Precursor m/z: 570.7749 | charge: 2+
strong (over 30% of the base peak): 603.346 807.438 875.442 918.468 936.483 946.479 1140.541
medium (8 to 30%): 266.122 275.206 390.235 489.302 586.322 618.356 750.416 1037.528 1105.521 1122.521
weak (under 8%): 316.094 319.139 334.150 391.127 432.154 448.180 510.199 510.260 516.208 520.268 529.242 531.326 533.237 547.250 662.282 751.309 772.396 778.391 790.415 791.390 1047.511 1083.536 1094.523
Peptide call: CTEGFNVDKK, probability 90%
Share of listed intensity explained: 62%
Backbone bonds with an ion: 8 of 9
Source protein: Vitronectin (VTN, P04004)
Protein positions: 28-37
Species: Homo sapiens
Measured neutral mass: 1139.535 Da
Stretches of unproven order: none
Interpreted peaks: {"y2+": 275.206, "b3-H2O+": 316.094, "int. GFN": 319.139, "y3+": 390.235, "b4+": 391.127, "int. EGFN": 448.180, "y4+": 489.302, "y9-H2O++": 510.260, "y5-NH3+": 586.322, "y5+": 603.346, "y6+": 750.416, "b7+": 751.309, "y7-NH3+": 790.415, "y7+": 807.438, "y8-H2O+": 918.468, "y8+": 936.483, "y9+": 1037.528, "prec+": 1140.541}

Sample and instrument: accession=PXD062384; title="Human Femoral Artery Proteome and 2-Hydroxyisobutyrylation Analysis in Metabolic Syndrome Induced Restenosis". Source species: Homo sapiens. The study examines how metabolic syndrome relates to restenosis after stenting in peripheral arterial disease, profiling the proteome and lysine 2-hydroxyisobutyrylation (Khib) in human femoral artery tissue. Whole-proteome and Khib-modified peptide analyses were performed on restenotic vessels from patients with and without metabolic syndrome. Proteins were subjected to digestion with trypsin. Spectra were acquired on timsTOF Pro. Fragments with a clear isotope pattern were recalculated as singly charged ions.